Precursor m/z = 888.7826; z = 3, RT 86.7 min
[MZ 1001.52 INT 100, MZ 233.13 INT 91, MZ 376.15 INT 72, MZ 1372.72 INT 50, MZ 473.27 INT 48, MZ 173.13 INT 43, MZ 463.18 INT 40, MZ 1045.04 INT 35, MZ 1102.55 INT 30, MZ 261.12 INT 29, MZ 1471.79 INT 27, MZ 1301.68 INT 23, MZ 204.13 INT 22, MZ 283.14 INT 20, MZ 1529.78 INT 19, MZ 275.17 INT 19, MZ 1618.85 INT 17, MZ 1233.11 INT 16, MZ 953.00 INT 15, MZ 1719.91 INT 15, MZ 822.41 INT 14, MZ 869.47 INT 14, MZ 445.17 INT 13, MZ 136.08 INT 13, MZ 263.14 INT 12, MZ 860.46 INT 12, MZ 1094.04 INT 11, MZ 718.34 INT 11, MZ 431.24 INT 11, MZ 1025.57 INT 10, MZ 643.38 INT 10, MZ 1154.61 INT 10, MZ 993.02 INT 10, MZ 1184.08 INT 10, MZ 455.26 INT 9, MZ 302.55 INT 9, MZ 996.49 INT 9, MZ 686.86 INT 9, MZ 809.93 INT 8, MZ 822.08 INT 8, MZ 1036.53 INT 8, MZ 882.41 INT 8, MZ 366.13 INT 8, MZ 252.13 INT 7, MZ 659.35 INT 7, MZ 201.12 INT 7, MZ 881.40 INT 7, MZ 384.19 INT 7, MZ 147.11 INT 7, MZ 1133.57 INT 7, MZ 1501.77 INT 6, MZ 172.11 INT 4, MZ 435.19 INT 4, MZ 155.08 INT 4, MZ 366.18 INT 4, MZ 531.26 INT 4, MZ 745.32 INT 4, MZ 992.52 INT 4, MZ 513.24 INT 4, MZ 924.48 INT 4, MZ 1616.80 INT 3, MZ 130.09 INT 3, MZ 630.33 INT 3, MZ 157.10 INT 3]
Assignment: SLPYDSPGQTFVAFERPEGLPTAGK
P(correct): 99%
Elemental formula: C121H182N30O38; Theoretical neutral mass: 2663.3231 Da; Error: +1.1 ppm; Intensity explained: 84%; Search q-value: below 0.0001; Protein match: Coatomer subunit gamma (KK1_012349, A0A151TG92); Protein's organism: Cajanus cajan; Order taken from the database: S1-L2, P17-E18, G19-L20, P21-T22
Peak assignments:
y19^2: 1001.52
int PY-CO: 233.13
int PYD: 376.15
y13: 1372.72
y5: 473.27
a2: 173.13
int PYDS: 463.18
y20^2: 1045.04
y21^2: 1102.55
int PY: 261.12
y14: 1471.79
y12: 1301.68
y2: 204.13
int PGQ: 283.14
y3: 275.17
y15: 1618.85
y18^2: 953.00
y16: 1719.91
y23^3+i: 822.41
y9: 869.47
immonium Y: 136.08
y16^2: 860.46
y21-NH3^2: 1094.04
y10: 1025.57
y7: 643.38
y11: 1154.61
y19-NH3^2: 993.02
y22^2: 1184.08
y5-H2O: 455.26
y13^2: 686.86
y15^2: 809.93
y23^3: 822.08
y20-NH3^2: 1036.53
int YDS: 366.13
b2: 201.12
int PGQT: 384.19
y1: 147.11
int PG: 155.08
int PGQTF: 531.26
y19-H2O^2: 992.52
y17^2: 924.48
y1-NH3: 130.09
int PGQTFV: 630.33

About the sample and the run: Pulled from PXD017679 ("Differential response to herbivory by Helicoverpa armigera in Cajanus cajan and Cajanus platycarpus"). The specimen is from Cajanus cajan. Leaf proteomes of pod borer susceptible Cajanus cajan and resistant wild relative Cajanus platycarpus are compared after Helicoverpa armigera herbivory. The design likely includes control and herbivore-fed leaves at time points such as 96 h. Sample conditions: material: leaf. Digestion protease: trypsin. Spectra from Q Exactive HF.